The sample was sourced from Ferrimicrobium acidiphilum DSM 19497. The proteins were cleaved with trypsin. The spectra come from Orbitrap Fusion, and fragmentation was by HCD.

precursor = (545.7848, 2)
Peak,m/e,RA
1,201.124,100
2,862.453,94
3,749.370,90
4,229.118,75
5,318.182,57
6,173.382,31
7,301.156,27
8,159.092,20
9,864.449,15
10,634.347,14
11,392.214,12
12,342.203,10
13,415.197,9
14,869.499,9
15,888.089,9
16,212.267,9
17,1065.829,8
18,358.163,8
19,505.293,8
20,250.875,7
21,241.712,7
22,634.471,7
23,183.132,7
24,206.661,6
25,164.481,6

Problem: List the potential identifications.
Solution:
- DLLDELASSK (prob. 0.99)

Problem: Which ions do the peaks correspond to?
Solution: 201.124 is a2 | 229.118 is b2 | 342.203 is b3 | 358.163 is int LDE | 392.214 is y4 | 505.293 is y5 | 634.347 is y6 | 749.370 is y7 | 862.453 is y8

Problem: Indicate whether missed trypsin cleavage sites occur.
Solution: None were missed.